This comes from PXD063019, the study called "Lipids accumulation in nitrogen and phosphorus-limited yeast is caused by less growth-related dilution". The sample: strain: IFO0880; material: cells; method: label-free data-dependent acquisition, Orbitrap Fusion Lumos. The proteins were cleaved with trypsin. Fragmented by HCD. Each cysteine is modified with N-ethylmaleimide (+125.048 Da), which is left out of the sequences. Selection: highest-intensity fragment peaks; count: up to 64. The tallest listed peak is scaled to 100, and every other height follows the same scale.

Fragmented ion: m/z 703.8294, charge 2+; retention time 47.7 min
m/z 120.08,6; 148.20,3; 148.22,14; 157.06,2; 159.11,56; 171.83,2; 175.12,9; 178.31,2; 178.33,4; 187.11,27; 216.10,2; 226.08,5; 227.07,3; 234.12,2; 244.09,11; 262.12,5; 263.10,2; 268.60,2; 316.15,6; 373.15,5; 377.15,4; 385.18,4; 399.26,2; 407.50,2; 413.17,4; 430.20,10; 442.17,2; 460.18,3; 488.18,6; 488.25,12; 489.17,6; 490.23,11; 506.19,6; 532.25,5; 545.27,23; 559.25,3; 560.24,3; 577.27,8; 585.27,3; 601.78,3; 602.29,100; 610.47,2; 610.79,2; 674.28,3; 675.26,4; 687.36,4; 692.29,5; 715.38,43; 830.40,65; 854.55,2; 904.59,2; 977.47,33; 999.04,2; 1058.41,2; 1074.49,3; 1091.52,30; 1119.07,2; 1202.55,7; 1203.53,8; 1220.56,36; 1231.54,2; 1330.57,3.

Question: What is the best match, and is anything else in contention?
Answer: SVQ(+0.98)NFDIGGPSER, probability 0.99

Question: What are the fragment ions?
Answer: 120.08 [imm F], 159.11 [a2], 175.12 [y1], 187.11 [b2], 216.10 [int Q(+0.98)N-CO], 234.12 [int NF-CO], 244.09 [int Q(+0.98)N], 262.12 [int NF], 263.10 [int FD], 316.15 [b3], 377.15 [int NFD], 413.17 [b4-NH3], 430.20 [b4], 488.25 [y4], 490.23 [int VQ(+0.98)NF], 506.19 [int Q(+0.98)NFD], 545.27 [y5], 559.25 [b5-H2O], 560.24 [b5-NH3], 577.27 [b5], 585.27 [y6-NH3], 601.78 [y11-H2O^2], 602.29 [y6], 610.79 [y11^2], 674.28 [b6-H2O], 675.26 [b6-NH3], 692.29 [b6], 715.38 [y7], 830.40 [y8], 977.47 [y9], 1074.49 [y10-NH3], 1091.52 [y10], 1202.55 [y11-H2O], 1203.53 [y11-NH3], 1220.56 [y11]

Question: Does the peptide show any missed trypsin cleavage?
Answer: Missed sites: 0.

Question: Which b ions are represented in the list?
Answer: b2, b3, b4, b5 and b6.

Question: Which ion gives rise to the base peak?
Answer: The ion y6 gives the peak at m/z 602.29; it corresponds to the last 6 residues (GGPSER), charge 1+.